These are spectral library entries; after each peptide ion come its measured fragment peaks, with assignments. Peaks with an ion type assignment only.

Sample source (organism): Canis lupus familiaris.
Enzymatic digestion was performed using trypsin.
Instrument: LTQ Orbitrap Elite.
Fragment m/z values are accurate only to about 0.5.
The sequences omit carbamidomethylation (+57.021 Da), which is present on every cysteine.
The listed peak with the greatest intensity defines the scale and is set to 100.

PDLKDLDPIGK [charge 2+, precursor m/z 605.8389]
• 551.38:100 <b5-H2O>
• 596.60:73 <p-H2O++>
• 414.27:66 <y4>
• 797.43:60 <b7>
• 499.93:39 <y9++>
• 798.43:23 <b7 iso1>
• 757.46:23 <y7>
• 885.52:15 <y8>
• 415.21:11 <y4 iso1>
• 1007.66:9 <b9>
• 326.14:8 <b3>
• 642.50:8 <y6>
• 998.75:8 <y9>
• 758.43:6 <y7 iso1>
• 529.27:6 <y5>
Confidence: 99%